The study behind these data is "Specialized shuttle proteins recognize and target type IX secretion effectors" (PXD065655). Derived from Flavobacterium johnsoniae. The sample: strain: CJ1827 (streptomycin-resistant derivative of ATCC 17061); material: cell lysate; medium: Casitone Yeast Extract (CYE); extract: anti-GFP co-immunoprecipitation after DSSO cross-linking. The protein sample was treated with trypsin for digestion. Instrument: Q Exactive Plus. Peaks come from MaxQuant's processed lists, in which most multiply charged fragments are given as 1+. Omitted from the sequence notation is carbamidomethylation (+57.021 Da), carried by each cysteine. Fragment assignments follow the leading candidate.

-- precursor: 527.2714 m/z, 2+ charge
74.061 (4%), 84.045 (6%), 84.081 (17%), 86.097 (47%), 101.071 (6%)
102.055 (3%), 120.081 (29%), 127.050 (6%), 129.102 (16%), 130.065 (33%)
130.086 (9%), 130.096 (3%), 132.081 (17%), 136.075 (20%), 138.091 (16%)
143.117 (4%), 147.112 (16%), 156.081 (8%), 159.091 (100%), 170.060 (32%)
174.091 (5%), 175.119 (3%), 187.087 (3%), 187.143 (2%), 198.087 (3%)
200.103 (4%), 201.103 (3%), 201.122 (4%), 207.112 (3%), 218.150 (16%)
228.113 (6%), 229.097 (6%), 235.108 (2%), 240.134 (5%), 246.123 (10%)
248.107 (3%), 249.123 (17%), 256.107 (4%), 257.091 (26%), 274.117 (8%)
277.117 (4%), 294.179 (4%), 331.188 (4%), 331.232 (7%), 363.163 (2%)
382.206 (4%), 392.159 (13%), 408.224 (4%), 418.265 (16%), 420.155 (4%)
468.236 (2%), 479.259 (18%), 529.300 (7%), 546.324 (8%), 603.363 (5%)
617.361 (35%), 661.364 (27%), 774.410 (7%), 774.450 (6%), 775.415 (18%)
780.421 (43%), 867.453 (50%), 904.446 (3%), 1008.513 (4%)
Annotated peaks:
159.091 → Imm-W
867.453 → y8
86.097 → Imm-L/I
780.421 → y7
617.361 → y6
136.075 → Imm-Y
84.081 → Imm-K-NH3
418.265 → y4
147.112 → y1
129.102 → y1-H2O
218.150 → y2
246.123 → a2
130.086 → y1-NH3
546.324 → y5
274.117 → b2
529.300 → y5-NH3
331.232 → y3
101.071 → Imm-Q
84.045 → Imm-Q-NH3
256.107 → b2-H2O
200.103 → internal AQ
382.206 → y7-NH3 2+
201.122 → y2-NH3
207.112 → internal YA-CO
235.108 → internal YA
363.163 → internal YAQ
Top hit: WSYAQSLAK, probability 0.99
Modifications: none; Theoretical neutral mass: 1052.5291 Da; Precursor error: -0.8 ppm; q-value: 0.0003